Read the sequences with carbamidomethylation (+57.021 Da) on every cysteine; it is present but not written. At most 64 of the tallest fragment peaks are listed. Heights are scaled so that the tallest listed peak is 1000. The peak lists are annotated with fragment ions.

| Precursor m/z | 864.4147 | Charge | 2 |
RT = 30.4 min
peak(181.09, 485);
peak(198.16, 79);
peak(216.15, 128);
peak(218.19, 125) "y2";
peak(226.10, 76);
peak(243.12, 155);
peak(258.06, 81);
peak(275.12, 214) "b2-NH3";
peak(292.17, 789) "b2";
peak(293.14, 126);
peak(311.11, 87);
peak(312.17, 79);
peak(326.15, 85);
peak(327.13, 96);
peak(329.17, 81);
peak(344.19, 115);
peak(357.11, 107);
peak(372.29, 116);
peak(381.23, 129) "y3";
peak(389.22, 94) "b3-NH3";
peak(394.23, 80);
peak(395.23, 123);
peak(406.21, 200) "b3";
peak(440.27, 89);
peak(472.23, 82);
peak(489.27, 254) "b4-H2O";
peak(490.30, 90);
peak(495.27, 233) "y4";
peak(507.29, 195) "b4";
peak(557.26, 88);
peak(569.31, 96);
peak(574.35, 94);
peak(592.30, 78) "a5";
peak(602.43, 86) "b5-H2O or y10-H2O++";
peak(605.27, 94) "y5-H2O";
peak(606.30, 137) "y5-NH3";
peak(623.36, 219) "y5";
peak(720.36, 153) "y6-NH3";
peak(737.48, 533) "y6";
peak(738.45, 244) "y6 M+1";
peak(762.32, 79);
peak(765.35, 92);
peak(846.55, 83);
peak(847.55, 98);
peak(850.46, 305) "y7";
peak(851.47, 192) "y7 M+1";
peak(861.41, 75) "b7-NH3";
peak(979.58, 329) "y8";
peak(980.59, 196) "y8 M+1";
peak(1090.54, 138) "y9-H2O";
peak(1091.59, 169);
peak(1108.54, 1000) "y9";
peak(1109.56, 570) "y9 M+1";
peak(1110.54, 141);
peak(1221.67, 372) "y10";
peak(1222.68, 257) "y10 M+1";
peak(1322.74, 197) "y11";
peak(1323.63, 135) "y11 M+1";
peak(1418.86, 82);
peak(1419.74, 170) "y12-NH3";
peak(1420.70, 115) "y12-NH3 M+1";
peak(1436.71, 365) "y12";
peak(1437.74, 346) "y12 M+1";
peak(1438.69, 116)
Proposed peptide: YQNTIEEINQNYAK
ID confidence: 0.99
Modified residues: none
Molecular formula: C75H114N20O27
Bond coverage: 11 of 13
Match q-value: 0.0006
Neutral mass: 1726.815 Da
Order not shown by the fragments: Y1-Q2, A13-K14

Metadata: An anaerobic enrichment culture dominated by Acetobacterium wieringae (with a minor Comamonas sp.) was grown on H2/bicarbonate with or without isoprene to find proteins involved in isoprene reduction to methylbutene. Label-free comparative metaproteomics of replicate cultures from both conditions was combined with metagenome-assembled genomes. Experimental condition: organism: enrichment culture (Acetobacterium wieringae and Comamonas sp.); material: cells; medium: H2/bicarbonate minimal medium; treatment: isoprene; time: 10 days. Digest: trypsin. Precursors were fragmented using HCD; instrument: Orbitrap Fusion Lumos. Fragment masses are of low resolution, good to about 0.5 m/z.